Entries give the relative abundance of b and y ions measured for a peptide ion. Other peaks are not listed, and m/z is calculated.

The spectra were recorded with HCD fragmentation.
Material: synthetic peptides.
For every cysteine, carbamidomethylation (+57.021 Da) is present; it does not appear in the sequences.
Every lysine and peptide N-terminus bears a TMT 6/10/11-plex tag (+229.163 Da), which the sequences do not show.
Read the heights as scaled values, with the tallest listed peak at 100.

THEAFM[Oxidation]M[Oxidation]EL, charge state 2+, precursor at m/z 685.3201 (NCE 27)
261.145 = 1% = y2
331.218 = 2% = b1
334.682 = 2% = b4^2+
408.180 = 12% = y3
468.277 = 7% = b2
481.734 = 40% = b6^2+
555.252 = 44% = b7^2+
597.319 = 11% = b3
619.773 = 100% = b8^2+
668.357 = 18% = b4
702.284 = 4% = y5
773.321 = 2% = y6
815.425 = 18% = b5
902.363 = 1% = y7
962.460 = 16% = b6
1109.496 = 2% = b7

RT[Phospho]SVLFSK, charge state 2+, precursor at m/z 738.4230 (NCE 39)
376.276 = 100% = y1
386.271 = 83% = b1
463.308 = 76% = y2
610.376 = 91% = y3
723.460 = 76% = y4
822.529 = 23% = y5
909.561 = 85% = y6
1013.538 = 6% = b6

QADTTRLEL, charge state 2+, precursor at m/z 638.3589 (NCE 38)
132.102 = 6% = y1
261.145 = 6% = y2
358.229 = 45% = b1
374.229 = 2% = y3
429.266 = 18% = b2
451.748 = 57% = b6^2+
508.290 = 11% = b7^2+
530.330 = 5% = y4
544.293 = 100% = b3
572.812 = 46% = b8^2+
631.377 = 6% = y5
645.341 = 32% = b4
732.425 = 67% = y6
746.388 = 12% = b5
847.452 = 8% = y7
918.489 = 22% = y8

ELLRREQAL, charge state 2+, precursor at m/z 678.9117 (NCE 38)
132.102 = 11% = y1
203.139 = 13% = y2
359.213 = 67% = b1
371.245 = 7% = b4^2+
443.267 = 17% = y7^2+
449.295 = 100% = b5^2+
460.240 = 4% = y4
472.297 = 34% = b2
499.809 = 93% = y8^2+
513.817 = 52% = b6^2+
577.846 = 51% = b7^2+
585.381 = 34% = b3
613.364 = 55% = b8^2+
616.341 = 45% = y5
741.482 = 20% = b4
772.442 = 6% = y6
885.526 = 9% = y7
998.611 = 18% = y8

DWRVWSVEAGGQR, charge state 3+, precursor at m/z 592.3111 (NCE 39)
175.119 = 42% = y1
303.178 = 2% = y2
344.192 = 28% = b3^2+
345.197 = 68% = b1
360.199 = 3% = y3
393.727 = 4% = b4^2+
417.220 = 14% = y4
486.766 = 4% = b5^2+
488.258 = 38% = y5
530.282 = 15% = b6^2+
531.276 = 7% = b2
579.817 = 11% = b7^2+
617.300 = 31% = y6
622.828 = 3% = y11^2+
644.338 = 38% = b8^2+
679.856 = 12% = b9^2+
687.378 = 3% = b3
708.367 = 21% = b10^2+
715.868 = 100% = y12^2+
716.369 = 94% = y7
736.878 = 16% = b11^2+
800.907 = 9% = b12^2+
803.401 = 25% = y8
989.480 = 12% = y9
1059.557 = 1% = b6
1088.548 = 9% = y10

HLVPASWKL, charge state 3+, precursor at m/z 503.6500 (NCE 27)
132.102 = 3% = y1
240.660 = 4% = b2^2+
245.184 = 2% = y2^2+
290.194 = 10% = b3^2+
338.223 = 2% = y3^2+
338.721 = 5% = b4^2+
367.229 = 10% = b1
374.239 = 5% = b5^2+
381.739 = 2% = y4^2+
417.755 = 3% = b6^2+
465.784 = 76% = y6^2+
480.313 = 32% = b2
489.360 = 26% = y2
515.318 = 1% = y7^2+
579.382 = 100% = b3
675.439 = 13% = y3
676.434 = 4% = b4
689.424 = 2% = b8^2+
747.471 = 4% = b5
762.471 = 24% = y4
833.508 = 8% = y5
834.503 = 8% = b6
930.561 = 13% = y6

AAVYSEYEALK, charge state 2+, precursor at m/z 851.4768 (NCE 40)
301.207 = 55% = b1
372.244 = 100% = b2
376.276 = 51% = y1
471.313 = 62% = b3
489.360 = 23% = y2
560.397 = 27% = y3
634.376 = 25% = b4
689.440 = 11% = y4
721.408 = 14% = b5
850.451 = 23% = b6
852.503 = 9% = y5
981.545 = 3% = y6
1013.514 = 8% = b7
1068.578 = 6% = y7
1142.557 = 11% = b8
1213.594 = 6% = b9
1231.641 = 5% = y8
1326.678 = 1% = b10

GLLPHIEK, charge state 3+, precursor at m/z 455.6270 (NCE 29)
309.705 = 2% = y3^2+
374.239 = 72% = b5^2+
376.276 = 21% = y1
378.234 = 6% = y4^2+
400.276 = 16% = b2
426.761 = 13% = y5^2+
430.781 = 7% = b6^2+
495.303 = 6% = b7^2+
505.318 = 78% = y2
513.360 = 100% = b3
610.413 = 17% = b4
618.402 = 66% = y3
747.471 = 9% = b5
755.461 = 11% = y4
852.514 = 3% = y5

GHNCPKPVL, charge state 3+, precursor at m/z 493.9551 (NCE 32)
212.629 = 2% = b2^2+
231.170 = 6% = y2
269.650 = 24% = b3^2+
287.192 = 4% = b1
328.223 = 25% = y3
349.666 = 41% = b4^2+
391.771 = 4% = y5^2+
398.192 = 2% = b5^2+
424.251 = 21% = b2
471.786 = 2% = y6^2+
538.294 = 13% = b3
576.821 = 100% = b6^2+
685.481 = 5% = y4
698.324 = 6% = b4
782.534 = 26% = y5
942.564 = 3% = y6

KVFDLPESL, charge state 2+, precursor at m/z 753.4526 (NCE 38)
132.102 = 2% = y1
219.134 = 4% = y2
445.229 = 9% = y4
474.800 = 100% = b4^2+
531.342 = 19% = b5^2+
579.868 = 8% = b6^2+
587.428 = 6% = b1
644.389 = 12% = b7^2+
686.497 = 3% = b2
687.905 = 3% = b8^2+
833.565 = 2% = b3
948.592 = 21% = b4
1061.676 = 5% = b5